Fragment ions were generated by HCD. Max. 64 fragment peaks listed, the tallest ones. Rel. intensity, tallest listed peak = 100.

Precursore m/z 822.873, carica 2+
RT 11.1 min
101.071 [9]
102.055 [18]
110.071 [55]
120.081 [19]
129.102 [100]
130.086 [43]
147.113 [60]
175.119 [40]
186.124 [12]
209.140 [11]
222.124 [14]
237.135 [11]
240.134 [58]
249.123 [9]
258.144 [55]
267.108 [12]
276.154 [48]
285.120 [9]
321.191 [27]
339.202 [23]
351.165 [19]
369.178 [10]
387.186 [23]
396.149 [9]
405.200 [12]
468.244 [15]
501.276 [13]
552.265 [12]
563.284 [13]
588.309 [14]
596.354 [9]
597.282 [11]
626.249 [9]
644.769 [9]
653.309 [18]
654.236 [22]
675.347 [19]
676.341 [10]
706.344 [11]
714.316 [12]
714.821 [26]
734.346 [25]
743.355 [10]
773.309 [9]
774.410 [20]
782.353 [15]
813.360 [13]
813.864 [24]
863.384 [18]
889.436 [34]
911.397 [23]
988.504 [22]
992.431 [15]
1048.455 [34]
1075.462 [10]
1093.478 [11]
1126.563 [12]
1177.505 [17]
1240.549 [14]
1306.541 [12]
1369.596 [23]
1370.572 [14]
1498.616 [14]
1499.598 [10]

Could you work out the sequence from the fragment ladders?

The precursor ion at m/z 822.873 carries charge 2+, so its neutral mass is 1643.731 Da.

y ions, from the C-terminus, starting at water plus a proton (19.018):
y1 147.113: +128.095 = K
y2 276.154: +129.041 = E
y3 405.200: +129.046 = E
y4 552.265: +147.065 = F
y5 653.309: +101.044 = T
y6 782.353: +129.044 = E
y7 911.397: +129.044 = E
y8 1048.455: +137.058 = H
y9 1177.505: +129.050 = E
y10 1306.541: +129.036 = E
From: last y ion; to: whole peptide (MH+); difference: 338.20 = residues left unassigned

b series, reading in from the N-terminus, initial value a proton (1.007):
b? 240.134: +239.127 = residues left unassigned
b? 339.202: +99.068 = V
b? 468.244: +129.042 = E
b? 597.282: +129.038 = E
b? 734.346: +137.064 = H
b? 863.384: +129.038 = E
b? 992.431: +129.047 = E
b? 1093.478: +101.047 = T
b? 1240.549: +147.071 = F
b? 1369.596: +129.047 = E
MH+ less water exceeds the last b ion by 257.13, corresponding to perhaps A + W, or E + K, or R + T (order unknown)

The steps fix <239.127>VEEHEETFEEK, where a mass stands for residues that they leave open.

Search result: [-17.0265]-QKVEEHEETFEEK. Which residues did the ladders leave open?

239.127: [-17.0265]-QK, 239.127 by calculation
Whole peptide: calculated 1643.731 Da, measured 1643.731.

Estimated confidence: very high
Peak labels:
101.071 → Q immonium
102.055 → E immonium
110.071 → H immonium
120.081 → F immonium
129.102 → y1-H2O+
130.086 → y1-NH3+
147.113 → y1+
222.124 → b2-H2O+
240.134 → b2+
249.123 → int TF
258.144 → y2-H2O+
267.108 → int EH
276.154 → y2+
321.191 → b3-H2O+
339.202 → b3+
387.186 → y3-H2O+
396.149 → int EEH
405.200 → y3+
468.244 → b4+
552.265 → y4+
597.282 → b5+
644.769 → y10-H2O++
653.309 → y5+
734.346 → b6+
782.353 → y6+
813.864 → p-H2O++
863.384 → b7+
911.397 → y7+
992.431 → b8+
1048.455 → y8+
1075.462 → b9-H2O+
1093.478 → b9+
1177.505 → y9+
1240.549 → b10+
1306.541 → y10+
1369.596 → b11+